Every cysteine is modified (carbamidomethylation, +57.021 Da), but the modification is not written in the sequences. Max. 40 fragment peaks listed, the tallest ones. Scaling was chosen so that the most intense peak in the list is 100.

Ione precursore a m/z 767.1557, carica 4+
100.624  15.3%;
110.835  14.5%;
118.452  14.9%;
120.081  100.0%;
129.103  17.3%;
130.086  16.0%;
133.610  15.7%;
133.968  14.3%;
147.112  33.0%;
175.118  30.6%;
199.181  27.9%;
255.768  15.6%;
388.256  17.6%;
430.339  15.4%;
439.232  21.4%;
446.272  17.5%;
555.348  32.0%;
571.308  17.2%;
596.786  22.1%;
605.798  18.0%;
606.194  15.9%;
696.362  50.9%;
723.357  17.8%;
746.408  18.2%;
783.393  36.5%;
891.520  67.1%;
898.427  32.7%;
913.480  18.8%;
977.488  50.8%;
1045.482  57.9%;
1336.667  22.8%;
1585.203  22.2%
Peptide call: KVVDLPPAAIAFNPSTGAGTIFDSGTVYTR
Assignment confidence: highly likely, 90%
Other contenders: none in contention
Formula: C139H217N35O43
Share of listed intensity explained: 50%
Backbone bonds with an ion: 8 of 29
Measured neutral mass: 3064.594 Da
Peak assignments: [(120.081, "immonium F"), (175.118, "y1"), (439.232, "y3"), (446.272, "b9^2+"), (555.348, "b5"), (696.362, "y6"), (783.393, "y7"), (891.520, "b9"), (898.427, "y8"), (1045.482, "y9")]

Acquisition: Organisms in this study: Physcomitrium patens and Arabidopsis thaliana. Digestion was done with trypsin. Spectrometer: Q Exactive.